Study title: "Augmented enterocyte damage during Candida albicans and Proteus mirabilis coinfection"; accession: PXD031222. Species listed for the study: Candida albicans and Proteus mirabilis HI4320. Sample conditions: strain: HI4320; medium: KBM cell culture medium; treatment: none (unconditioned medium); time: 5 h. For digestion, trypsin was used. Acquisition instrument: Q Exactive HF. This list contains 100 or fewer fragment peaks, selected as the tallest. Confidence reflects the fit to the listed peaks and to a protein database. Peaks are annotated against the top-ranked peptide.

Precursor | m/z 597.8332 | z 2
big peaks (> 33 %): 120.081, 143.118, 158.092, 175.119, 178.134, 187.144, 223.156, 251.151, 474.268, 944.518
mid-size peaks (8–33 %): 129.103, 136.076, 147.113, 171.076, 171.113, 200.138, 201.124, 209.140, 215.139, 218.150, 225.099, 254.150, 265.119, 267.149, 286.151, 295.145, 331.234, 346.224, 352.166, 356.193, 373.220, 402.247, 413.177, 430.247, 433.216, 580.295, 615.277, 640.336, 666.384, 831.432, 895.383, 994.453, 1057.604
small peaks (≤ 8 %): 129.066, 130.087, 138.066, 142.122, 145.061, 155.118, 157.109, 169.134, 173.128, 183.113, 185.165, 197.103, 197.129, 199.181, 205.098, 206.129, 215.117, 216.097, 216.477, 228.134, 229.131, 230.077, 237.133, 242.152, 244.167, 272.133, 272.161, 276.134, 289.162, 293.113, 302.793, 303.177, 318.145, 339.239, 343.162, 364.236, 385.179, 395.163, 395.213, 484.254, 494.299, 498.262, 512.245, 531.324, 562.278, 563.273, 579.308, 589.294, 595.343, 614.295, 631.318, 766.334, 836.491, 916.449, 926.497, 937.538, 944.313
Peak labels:
175.12 y(1) +R
289.16 y(2) +N
402.25 y(3) +L
631.32 y(5) +ND
831.43 y(7) +SI
944.52 y(8) +I
1057.60 y(9) +I
251.15 b(2) +HI
364.24 b(3) +I
157.11 y(1)-18
158.09 y(1)-17
272.13 y(2)-17
614.30 y(5)-17
346.22 b(3)-18
223.16 a(2)
343.16 internal IND
Candidates: {"HIISINDLNR": "very high"}
PTMs: none
Formula: C51H87N17O16
Error: +0.1 ppm
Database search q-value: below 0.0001
Species: Proteus mirabilis
Order not shown by the fragments: S4-I5, N6-D7
Probable second peptide in the scan: SGNTGLATYLAK, charge 2, m/z 598.32; its peaks: b(2) 145.06, y(1) 147.11, y(2) 218.15, y(3) 331.23, y(4) 494.30, y(5) 595.34, y(6) 666.38, y(8) 836.49, y(9) 937.54